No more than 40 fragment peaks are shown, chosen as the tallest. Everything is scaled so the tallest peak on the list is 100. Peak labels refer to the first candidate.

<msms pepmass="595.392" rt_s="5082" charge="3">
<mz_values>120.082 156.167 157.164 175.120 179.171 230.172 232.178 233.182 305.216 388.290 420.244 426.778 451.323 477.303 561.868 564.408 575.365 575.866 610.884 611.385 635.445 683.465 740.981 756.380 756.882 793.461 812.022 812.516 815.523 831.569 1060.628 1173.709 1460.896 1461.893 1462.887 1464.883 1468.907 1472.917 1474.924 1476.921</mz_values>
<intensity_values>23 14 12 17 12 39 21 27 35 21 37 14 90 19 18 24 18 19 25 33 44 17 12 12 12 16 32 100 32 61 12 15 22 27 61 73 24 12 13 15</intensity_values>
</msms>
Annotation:
- y1+, 451.323
- y2+, 564.408
- y3+, 635.445
- y5+, 831.569
- b1+, 420.244
- b2++, 426.778
- b3++, 477.303
- b5++, 575.365
- b6++, 610.884
- whole tag, 305.216
- b5++ isotope, 575.866
- b6++ isotope, 611.385
Match: (tmtpro)-DK(tmtpro)TPVAIK(tmtpro) (very high)
Modified residues: a TMTpro tag on the N-terminus, a TMTpro tag on K2 and a TMTpro tag on K8
Theoretical neutral mass: 1783.1389 Da
Backbone bonds with an ion: 6 of 7
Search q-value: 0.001
Source protein: Tyrosine-protein kinase Fer (Fer, P70451)
Residues: 585-592
Organism: Mus musculus
Neutral mass: 1783.154 Da
Residues whose order the peaks leave open: P4-V5

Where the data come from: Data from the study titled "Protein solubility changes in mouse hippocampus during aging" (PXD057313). Species sampled: Mus musculus. Recorded for this sample: run type: fraction series; material: hippocampus; fraction: 13. Protease: trypsin. Instrument = Orbitrap Exploris 480; fragmentation = HCD.